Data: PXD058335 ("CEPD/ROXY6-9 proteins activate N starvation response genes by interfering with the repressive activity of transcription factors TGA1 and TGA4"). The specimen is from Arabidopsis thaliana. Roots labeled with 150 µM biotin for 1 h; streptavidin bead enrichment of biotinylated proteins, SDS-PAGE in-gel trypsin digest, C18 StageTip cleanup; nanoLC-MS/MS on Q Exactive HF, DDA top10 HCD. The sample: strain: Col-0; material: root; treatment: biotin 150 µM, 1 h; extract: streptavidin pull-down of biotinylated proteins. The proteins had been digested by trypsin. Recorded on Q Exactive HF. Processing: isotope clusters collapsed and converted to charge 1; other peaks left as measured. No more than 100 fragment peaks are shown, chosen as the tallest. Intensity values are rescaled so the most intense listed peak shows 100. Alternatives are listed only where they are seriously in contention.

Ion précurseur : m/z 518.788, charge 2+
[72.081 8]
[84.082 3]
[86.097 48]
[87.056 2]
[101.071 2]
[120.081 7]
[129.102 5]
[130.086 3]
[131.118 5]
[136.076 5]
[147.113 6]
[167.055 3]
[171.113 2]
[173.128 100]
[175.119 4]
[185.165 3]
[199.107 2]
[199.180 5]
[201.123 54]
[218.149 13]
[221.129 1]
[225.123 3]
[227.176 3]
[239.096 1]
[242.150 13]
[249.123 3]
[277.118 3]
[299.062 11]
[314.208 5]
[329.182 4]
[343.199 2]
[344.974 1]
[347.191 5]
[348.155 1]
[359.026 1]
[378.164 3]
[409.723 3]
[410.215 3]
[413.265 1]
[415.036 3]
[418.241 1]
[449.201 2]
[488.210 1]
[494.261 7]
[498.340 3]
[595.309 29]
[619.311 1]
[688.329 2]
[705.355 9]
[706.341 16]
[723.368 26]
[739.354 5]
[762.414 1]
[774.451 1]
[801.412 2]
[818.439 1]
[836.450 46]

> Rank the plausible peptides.
SLLQTFEAK, 0.99

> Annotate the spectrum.
84.082 → immonium K-NH3
86.097 → immonium L/I
101.071 → immonium Q
120.081 → immonium F
129.102 → y1-H2O+
130.086 → y1-NH3+
147.113 → y1+
173.128 → a2+
199.180 → LL-CO internal
201.123 → b2+
218.149 → y2+
221.129 → TF-CO internal
227.176 → LL internal
242.150 → LQ internal
249.123 → TF internal
277.118 → FE internal
314.208 → b3+
329.182 → y3-H2O+
343.199 → LQT internal
347.191 → y3+
348.155 → FEA internal
378.164 → TFE internal
409.723 → y7-H2O++
410.215 → y7-NH3++
449.201 → TFEA internal
494.261 → y4+
595.309 → y5+
705.355 → y6-H2O+
706.341 → y6-NH3+
723.368 → y6+
801.412 → b7-H2O+
818.439 → y7-H2O+
836.450 → y7+

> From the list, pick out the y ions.
y1, y2, y3, y4, y5, y6 and y7.

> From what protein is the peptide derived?
Expressed protein (At2g30930, O80858), residues 94 to 102 (other genes whose proteins hold it: 2).